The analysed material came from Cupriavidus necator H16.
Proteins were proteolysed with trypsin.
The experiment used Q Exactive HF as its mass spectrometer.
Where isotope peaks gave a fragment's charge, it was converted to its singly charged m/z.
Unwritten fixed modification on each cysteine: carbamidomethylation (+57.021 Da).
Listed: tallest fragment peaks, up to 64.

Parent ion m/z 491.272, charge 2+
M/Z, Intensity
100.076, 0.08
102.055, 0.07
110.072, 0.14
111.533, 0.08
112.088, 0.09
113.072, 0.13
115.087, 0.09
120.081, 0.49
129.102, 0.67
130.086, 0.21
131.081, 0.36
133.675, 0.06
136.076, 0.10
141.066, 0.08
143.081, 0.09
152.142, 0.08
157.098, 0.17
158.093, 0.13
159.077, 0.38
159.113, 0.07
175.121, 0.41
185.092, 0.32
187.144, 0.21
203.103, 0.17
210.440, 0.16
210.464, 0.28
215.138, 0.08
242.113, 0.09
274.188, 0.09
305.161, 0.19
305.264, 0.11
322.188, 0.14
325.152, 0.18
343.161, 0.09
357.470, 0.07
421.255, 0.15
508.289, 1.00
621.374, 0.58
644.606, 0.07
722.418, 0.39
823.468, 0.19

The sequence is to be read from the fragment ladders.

Precursor: m/z 491.272; charge: 2+; neutral mass: 980.529 Da.

From the C-terminus, the y series, with water plus one proton (19.018) as its origin:
y1 175.121: +156.103 = R
y2 322.188: +147.067 = F
y3 421.255: +99.067 = V
y4 508.289: +87.034 = S
y5 621.374: +113.085 = L/I
y6 722.418: +101.044 = T
y7 823.468: +101.050 = T
Last y ion to MH+: 158.07 = possibly A + S, or G + T

Together the steps give [158.07]TTLSVFR, with each open stretch written as its mass. L = Leu or Ile.

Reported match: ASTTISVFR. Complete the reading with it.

- AS: calculated 158.069, observed 158.07
Its calculated mass is 980.529 Da, and the precursor gives 980.529.

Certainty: 0.99
Peaks accounted for: 175.121: y1+ | 322.188: y2+ | 421.255: y3+ | 508.289: y4+ | 621.374: y5+ | 722.418: y6+ | 823.468: y7+ | 159.077: b2+ | 158.093: y1-NH3+ | 305.161: y2-NH3+ | 141.066: b2-H2O+ | 242.113: b3-H2O+ | 343.161: b4-H2O+ | 131.081: a2+ | 185.092: int TT-H2O | 187.144: int TI-CO | 203.103: int TT | 215.138: int TI | 112.088: imm. R-NH3 | 120.081: imm. F